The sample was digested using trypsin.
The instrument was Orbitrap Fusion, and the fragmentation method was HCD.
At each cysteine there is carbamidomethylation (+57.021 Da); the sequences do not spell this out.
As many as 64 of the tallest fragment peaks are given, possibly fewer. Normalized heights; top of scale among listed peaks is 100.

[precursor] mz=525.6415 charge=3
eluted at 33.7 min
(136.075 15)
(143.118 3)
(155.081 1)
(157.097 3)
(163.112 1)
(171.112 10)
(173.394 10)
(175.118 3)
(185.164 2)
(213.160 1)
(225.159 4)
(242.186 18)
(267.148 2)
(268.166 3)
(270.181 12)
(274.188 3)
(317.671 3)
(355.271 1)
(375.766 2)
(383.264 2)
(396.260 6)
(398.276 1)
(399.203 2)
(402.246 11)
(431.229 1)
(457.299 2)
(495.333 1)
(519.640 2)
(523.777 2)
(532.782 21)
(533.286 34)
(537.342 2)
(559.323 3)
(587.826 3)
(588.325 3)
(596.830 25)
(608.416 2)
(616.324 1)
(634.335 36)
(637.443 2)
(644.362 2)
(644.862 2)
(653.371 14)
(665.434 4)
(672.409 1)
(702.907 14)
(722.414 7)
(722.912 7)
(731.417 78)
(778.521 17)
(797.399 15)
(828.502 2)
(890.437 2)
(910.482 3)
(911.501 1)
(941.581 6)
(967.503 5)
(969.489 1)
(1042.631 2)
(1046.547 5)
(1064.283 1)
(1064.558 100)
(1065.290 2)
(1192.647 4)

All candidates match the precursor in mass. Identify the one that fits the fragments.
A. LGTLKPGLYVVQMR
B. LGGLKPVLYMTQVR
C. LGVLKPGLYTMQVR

It's C: LGVLKPGLYTMQVR. Matched b and y ions per candidate: 7 for A, 14 for B and 26 for C.

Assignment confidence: 0.99
Assignments:
| m/z | ion |
|---|---|
| 1064.558 | y9 |
| 731.417 | y13^2 |
| 634.335 | y5 |
| 533.286 | y4 |
| 596.830 | y10^2 |
| 532.782 | y9^2 |
| 242.186 | a3 |
| 778.521 | b8 |
| 797.399 | y6 |
| 136.075 | immonium Y |
| 653.371 | y11^2 |
| 702.907 | y12^2 |
| 270.181 | b3 |
| 402.246 | y3 |
| 171.112 | b2 |
| 722.912 | y13-H2O^2 M+1 |
| 722.414 | y13-H2O^2 |
| 396.260 | int LKPG |
| 941.581 | b9 |
| 967.503 | y8 |
| 1046.547 | y9-H2O |
| 665.434 | b7 |
| 1192.647 | y10 |
| 588.325 | y10-H2O^2 M+1 |
| 175.118 | y1 |
| 143.118 | a2 |
| 910.482 | y7 |
| 317.671 | y5^2 |
| 274.188 | y2 |
| 587.826 | y10-H2O^2 |
| 157.097 | int GV |
| 268.166 | int PGL |
| 523.777 | y9-H2O^2 |
| 608.416 | b6 |
| 399.203 | y6^2 |
| 383.264 | b4 |
| 1042.631 | b10 |
| 267.148 | y4^2 |
| 185.164 | int VL-CO |
| 644.862 | y11-NH3^2 |
| 637.443 | a7 |
| 519.640 | p-H2O^3 |
| 644.362 | y11-H2O^2 |
| 398.276 | int GVLK |
| 431.229 | int PGLY |
| 213.160 | int VL |
| 155.081 | int PG |
| 355.271 | a4 |
| 616.324 | y5-H2O |